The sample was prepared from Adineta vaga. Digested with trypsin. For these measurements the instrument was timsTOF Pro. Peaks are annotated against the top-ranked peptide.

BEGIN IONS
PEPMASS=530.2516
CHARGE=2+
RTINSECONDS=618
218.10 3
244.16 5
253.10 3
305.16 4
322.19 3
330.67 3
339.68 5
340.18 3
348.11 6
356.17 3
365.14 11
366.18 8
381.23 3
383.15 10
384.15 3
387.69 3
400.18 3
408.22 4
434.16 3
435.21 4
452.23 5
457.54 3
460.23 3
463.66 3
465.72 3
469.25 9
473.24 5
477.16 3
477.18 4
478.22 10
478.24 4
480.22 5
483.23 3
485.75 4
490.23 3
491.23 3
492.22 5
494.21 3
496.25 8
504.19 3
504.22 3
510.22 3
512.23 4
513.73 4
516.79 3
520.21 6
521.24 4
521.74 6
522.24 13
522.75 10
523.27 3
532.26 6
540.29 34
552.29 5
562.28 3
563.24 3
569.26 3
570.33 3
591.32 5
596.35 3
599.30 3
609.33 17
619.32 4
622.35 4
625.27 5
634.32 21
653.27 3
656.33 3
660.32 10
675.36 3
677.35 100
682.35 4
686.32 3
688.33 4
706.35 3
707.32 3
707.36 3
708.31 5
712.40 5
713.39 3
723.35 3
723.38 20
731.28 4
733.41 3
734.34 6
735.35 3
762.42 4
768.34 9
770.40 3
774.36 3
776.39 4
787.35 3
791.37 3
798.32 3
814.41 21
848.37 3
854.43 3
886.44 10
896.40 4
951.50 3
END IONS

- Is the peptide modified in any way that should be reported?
  None to report.

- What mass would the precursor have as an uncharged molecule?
  That works out to 1058.489 Da: (m/z − 1.00728) × 2.

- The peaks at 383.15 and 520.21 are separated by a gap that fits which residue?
  They sit 137.06 apart, and that matches histidine (H) (residue mass 137.06).

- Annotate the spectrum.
  322.19 = y2 +FR, 469.25 = y3 +F, 540.29 = y4 +A, 677.35 = y5 +H, 814.41 = y6 +H, 383.15 = b3 +NMH, 520.21 = b4 +H, 305.16 = y2-NH3, 452.23 = y3-NH3, 523.27 = y4-NH3, 660.32 = y5-NH3, 365.14 = b3-H2O, 218.10 = a2, 521.24 = precursor-H2O++, 521.74 = precursor-NH3++, 356.17 = int. HAF, 366.18 = int. AFF

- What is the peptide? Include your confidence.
  NMHHAFFR, probability 0.99

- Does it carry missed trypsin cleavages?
  The peptide contains none.

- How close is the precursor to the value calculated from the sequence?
  From the calculated m/z, 530.2507, an error of +1.7 ppm follows.